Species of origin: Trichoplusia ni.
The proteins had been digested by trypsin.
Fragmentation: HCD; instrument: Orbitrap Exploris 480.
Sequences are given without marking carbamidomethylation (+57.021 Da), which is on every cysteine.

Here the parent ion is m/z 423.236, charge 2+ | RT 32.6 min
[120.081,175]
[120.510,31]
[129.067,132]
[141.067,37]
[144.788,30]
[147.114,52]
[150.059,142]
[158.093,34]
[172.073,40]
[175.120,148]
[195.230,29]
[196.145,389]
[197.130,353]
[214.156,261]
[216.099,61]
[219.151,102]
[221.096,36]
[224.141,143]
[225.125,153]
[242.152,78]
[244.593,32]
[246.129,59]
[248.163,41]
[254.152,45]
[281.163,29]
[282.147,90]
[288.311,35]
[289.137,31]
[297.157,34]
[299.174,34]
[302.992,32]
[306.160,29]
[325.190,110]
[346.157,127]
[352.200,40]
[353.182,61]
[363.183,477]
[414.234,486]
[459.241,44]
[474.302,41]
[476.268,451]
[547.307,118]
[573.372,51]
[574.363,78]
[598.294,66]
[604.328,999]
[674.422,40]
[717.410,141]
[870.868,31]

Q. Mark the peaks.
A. 175.12 is y1; 306.16 is y2; 363.18 is y3; 476.27 is y4; 547.31 is y5; 604.33 is y6; 717.41 is y7; 242.15 is b2; 299.17 is b3; 158.09 is y1-NH3; 289.14 is y2-NH3; 346.16 is y3-NH3; 459.24 is y4-NH3; 224.14 is b2-H2O; 225.13 is b2-NH3; 281.16 is b3-H2O; 282.15 is b3-NH3; 352.20 is b4-H2O; 353.18 is b4-NH3; 214.16 is a2; 414.23 is parent-H2O++; 129.07 is int(GA)

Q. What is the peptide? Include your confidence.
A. QLGALGMR, 0.99

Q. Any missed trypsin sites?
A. None present.

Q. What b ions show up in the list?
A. b2 and b3.